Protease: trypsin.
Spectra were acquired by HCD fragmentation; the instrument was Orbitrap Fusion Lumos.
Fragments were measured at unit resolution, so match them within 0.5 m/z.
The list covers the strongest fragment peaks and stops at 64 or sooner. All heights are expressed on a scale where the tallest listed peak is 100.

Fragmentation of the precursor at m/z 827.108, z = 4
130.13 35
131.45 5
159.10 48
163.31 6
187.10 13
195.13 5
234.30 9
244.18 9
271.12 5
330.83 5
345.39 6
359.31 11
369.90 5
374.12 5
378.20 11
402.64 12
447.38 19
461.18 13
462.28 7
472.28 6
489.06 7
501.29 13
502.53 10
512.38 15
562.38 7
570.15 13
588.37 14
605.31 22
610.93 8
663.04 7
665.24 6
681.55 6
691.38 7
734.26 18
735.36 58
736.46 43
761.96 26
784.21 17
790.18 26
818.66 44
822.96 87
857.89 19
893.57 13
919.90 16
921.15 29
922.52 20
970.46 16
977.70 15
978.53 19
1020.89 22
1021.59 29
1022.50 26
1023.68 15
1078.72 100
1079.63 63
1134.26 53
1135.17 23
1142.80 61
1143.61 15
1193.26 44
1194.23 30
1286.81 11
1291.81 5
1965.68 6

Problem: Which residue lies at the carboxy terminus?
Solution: K (lysine).

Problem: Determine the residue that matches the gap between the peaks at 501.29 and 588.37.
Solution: The residue matching the gap of 87.08 is serine (S), residue mass 87.03.

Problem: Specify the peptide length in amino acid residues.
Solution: It has 29 residues.

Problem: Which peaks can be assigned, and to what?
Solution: y2+ (234.30); y4+ (378.20); y16++ (919.90); y17++ (977.70); y18++ (1020.89); y19++ (1078.72); y20++ (1142.80); y20+++ (761.96); y21++ (1193.26); y22+++ (857.89); b2+ (244.18); b3+ (345.39); b5+ (501.29); b6+ (588.37); b7+ (735.36); b8++ (461.18); y1-NH3+ (130.13); b6-H2O+ (570.15); b7-H2O++ (359.31); a4+ (374.12); a8+ (893.57); y11++ or y6-NH3+ (605.31); b13++ or y13++ (734.26); precursor-H2O++++ (822.96); immonium W (159.10)

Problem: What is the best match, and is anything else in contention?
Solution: RSTGVSFWTQDSDENEQERQSDTEDGSSK
Match probability: 99%

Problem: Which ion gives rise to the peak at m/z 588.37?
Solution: The signal at m/z 588.37 is annotated b6+: the first 6 residues (RSTGVS), charge 1+.

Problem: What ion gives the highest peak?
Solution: You are looking at y19++ at m/z 1078.72, which corresponds to the last 19 residues (DSDENEQERQSDTEDGSSK), charge 2+.

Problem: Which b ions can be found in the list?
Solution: b2, b3, b5, b6, b7 and b8.